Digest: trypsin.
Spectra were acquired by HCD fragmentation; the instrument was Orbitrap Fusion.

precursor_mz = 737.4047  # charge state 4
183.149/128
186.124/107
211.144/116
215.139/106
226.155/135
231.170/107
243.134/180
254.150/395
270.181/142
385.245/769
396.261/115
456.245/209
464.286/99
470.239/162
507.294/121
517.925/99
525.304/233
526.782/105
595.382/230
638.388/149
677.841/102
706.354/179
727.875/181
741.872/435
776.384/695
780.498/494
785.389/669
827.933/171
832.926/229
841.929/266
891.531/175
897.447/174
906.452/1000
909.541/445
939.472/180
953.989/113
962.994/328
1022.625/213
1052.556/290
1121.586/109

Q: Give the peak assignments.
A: y2 +VL (231.170), y4 +PG (385.245), y6 +PL (595.382), y8 +GK (780.498), y9 +E (909.541), y10 +L (1022.625), b3 +VGL (270.181), b5 +AD (456.245), b9 (939.472), b9++ (470.239), b10 +I (1052.556), b10++ (526.782), b14++ (677.841), b15++ +G (706.354), b16++ +A (741.872), b17++ +S (785.389), b18++ +L (841.929), b19++ +E (906.452), b20++ +L (962.994), y9-H2O (891.531), b11-H2O (1121.586), b17-H2O++ (776.384), b18-H2O++ (832.926), b19-H2O++ (897.447), b20-H2O++ (953.989), int. PL-CO (183.149), int. GK (186.124), int. PL (211.144), int. LE-CO (215.139), int. KP (226.155), int. LE (243.134), int. PGV (254.150), int. GKPL (396.261), int. PLPGV (464.286)

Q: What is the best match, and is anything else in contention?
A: VGLADKMSHISTGGGASLELLEGKPLPGVL [99%]

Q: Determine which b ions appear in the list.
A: b3, b5, b9, b10, b14, b15, b16, b17, b18, b19 and b20.

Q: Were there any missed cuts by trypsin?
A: 1, C-terminal to K6.

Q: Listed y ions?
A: y2, y4, y6, y8, y9 and y10.

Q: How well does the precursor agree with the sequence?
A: The calculated value is m/z 737.4047, and the resulting error is 0.0 ppm.